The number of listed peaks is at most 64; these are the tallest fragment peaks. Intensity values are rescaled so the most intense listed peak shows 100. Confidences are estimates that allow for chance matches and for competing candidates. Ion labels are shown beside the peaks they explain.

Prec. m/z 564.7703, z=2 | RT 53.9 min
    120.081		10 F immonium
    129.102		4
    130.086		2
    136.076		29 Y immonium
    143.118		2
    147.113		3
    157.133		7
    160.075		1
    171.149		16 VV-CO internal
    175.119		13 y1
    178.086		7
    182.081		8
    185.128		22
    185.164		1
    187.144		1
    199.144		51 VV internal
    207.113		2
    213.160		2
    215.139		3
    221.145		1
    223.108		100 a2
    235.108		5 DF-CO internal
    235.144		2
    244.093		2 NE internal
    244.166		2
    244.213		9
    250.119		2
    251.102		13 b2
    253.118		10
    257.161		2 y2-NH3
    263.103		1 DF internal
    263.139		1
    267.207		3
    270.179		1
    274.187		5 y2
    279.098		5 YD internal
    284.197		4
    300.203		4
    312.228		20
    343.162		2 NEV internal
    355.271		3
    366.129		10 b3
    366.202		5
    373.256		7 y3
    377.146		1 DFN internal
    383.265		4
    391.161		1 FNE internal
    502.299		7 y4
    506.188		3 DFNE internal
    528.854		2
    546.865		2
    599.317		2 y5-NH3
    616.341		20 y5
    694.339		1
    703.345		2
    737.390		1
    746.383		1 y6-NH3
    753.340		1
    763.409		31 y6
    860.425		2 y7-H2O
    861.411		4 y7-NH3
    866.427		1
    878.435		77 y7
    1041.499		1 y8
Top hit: SYDFNEVVR 99%
Elemental formula: C50H73N13O17 | Explained intensity: 74% | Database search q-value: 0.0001 | Residues the ladder does not order: none

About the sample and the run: Biological source: Entamoeba histolytica HM-1:IMSS. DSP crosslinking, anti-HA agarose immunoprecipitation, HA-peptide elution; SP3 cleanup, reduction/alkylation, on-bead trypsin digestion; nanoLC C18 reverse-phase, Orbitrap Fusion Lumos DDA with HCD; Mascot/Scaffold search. Recorded for this sample: strain: HM-1:IMSS; material: trophozoites; genotype: empty vector (pEhEx-HA mock); treatment: DSP crosslinking; medium: BIS medium; extract: anti-HA co-immunoprecipitation eluate. Cleavage enzyme: trypsin. Tandem mass spectra were obtained on Orbitrap Fusion Lumos.